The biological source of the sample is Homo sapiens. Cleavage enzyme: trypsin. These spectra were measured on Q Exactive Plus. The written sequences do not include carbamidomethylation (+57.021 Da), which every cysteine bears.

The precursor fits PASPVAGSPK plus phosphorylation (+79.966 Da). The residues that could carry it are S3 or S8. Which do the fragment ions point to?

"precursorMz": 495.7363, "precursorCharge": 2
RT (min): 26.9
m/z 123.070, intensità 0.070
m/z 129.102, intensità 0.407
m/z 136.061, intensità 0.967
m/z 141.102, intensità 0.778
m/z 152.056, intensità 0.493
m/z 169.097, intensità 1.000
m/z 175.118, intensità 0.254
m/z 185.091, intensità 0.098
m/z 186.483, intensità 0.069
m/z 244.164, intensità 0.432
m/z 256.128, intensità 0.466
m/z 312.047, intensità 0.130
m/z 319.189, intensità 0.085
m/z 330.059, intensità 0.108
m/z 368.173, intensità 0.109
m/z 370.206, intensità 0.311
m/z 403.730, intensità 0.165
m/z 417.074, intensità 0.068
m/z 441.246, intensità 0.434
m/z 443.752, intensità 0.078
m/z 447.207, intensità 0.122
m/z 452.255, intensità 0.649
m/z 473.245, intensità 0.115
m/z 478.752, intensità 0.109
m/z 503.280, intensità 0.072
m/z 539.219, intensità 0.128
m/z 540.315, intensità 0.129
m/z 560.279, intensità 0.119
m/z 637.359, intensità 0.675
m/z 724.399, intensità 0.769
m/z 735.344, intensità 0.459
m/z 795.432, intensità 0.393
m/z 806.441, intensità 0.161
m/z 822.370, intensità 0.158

What is seen for b3 at 256.128, y5 at 539.219 and y7 at 735.344 fits S8 and does not fit S3. Position of the modification: S8. Written out: PASPVAGS[+79.9663]PK.

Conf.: confident, 99%
Ion assignments: 169.097 b2 | 141.102 a2 | 724.399 y8-H3PO4 | 637.359 y7-H3PO4 | 256.128 b3 | 735.344 y7 | 441.246 y5-H3PO4 | 244.164 y2 | 129.102 y1-H2O | 795.432 y9-H3PO4 | 370.206 y4-H3PO4 | 822.370 y8 | 540.315 y6-H3PO4 | 539.219 y5 | 447.207 y9++ | 368.173 y7++ | 185.091 internal SP | 319.189 y7-H3PO4++